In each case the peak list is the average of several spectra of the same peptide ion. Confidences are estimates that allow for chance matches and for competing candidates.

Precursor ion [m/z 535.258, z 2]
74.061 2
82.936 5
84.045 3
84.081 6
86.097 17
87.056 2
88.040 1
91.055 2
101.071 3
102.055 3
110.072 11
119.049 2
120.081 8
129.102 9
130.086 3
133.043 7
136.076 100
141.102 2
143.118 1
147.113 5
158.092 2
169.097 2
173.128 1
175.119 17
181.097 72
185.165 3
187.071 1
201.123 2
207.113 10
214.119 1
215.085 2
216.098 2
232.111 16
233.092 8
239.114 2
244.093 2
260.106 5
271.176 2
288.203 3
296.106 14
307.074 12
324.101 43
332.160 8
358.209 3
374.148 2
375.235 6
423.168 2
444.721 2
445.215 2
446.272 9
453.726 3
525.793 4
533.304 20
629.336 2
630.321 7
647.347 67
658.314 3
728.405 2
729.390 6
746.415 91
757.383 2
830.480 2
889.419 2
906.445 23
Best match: YC[Carbamidomethyl]VNSASLR
P(correct): 0.99
Share of listed intensity explained: 71% | Bonds covered: 8 of 8 | Protein: Peptide methionine sulfoxide reductase MsrB (msrB, P0A746) | Location: 117-125 | Residues the ladder does not order: none
Peak labels:
86.097	imm(L/I)
87.056	imm(N)
133.043	imm(C(cam))
136.076	imm(Y)
158.092	y1-NH3
173.128	int SL-CO
175.119	y1
201.123	int SL
214.119	int VN
232.111	int C[Carbamidomethyl]V-CO
260.106	int C[Carbamidomethyl]V
271.176	y2-NH3
288.203	y2
296.106	a2
324.101	b2
358.209	y3-NH3
374.148	int C[Carbamidomethyl]VN
375.235	y3
423.168	b3
444.721	y8-H2O^2
445.215	y8-NH3^2
446.272	y4
453.726	y8^2
533.304	y5
629.336	y6-H2O
630.321	y6-NH3
647.347	y6
728.405	y7-H2O
729.390	y7-NH3
746.415	y7
889.419	y8-NH3
906.445	y8

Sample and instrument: The sample comes from Escherichia coli. Dissociation method: HCD.